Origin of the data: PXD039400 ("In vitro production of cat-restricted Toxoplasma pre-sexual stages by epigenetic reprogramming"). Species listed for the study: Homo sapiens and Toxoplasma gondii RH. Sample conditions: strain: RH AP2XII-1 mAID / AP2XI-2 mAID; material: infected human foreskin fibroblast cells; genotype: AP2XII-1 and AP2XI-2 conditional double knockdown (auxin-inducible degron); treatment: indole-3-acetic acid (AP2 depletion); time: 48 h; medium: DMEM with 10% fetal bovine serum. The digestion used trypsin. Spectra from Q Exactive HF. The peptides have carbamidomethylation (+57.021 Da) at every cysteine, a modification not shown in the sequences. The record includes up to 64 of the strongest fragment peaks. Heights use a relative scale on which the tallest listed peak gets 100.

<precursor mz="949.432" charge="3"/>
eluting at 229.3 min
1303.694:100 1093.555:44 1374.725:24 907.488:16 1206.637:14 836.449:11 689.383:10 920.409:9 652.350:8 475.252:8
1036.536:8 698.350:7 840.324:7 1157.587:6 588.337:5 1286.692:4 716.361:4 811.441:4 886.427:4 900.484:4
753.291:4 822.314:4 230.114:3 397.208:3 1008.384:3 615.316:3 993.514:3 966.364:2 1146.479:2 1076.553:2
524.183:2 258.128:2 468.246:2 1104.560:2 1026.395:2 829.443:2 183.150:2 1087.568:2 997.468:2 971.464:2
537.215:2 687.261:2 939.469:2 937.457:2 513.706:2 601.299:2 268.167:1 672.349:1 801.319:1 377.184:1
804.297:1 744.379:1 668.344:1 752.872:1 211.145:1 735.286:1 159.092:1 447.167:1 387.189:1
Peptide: TQFCTDSWCSAQAPLGEAFTIAQEK
Confidence: confident, 99%
Mods: only the fixed ones
Chemical formula: C123H184N32O42S2
Calculated monoisotopic mass: 2845.2687 Da
Cleavages seen: 16 of 24
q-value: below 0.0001
Protein: SAG-related sequence SRS48Q (TGVEG_207005, V4Z6Q4)
Location: 88-112
Species: Toxoplasma gondii
Interpreted peaks: {"475.252": "y4+", "588.337": "y5+", "689.383": "y6+", "836.449": "y7+", "907.488": "y8+", "1036.536": "y9+", "1093.555": "y10+", "1206.637": "y11+", "1303.694": "y12+", "652.350": "y12++", "1374.725": "y13+", "230.114": "b2+", "377.184": "b3+", "537.215": "b4+", "753.291": "b6+", "840.324": "b7+", "1026.395": "b8+", "387.189": "y3-NH3+", "672.349": "y6-NH3+", "735.286": "b6-H2O+", "822.314": "b7-H2O+", "1008.384": "b8-H2O+", "183.150": "internal-PL-CO", "211.145": "internal-PL", "268.167": "internal-PLG", "397.208": "internal-PLGE", "447.167": "internal-CSAQ", "468.246": "internal-PLGEA", "524.183": "internal-FCTD", "615.316": "internal-PLGEAF", "159.092": "imm W"}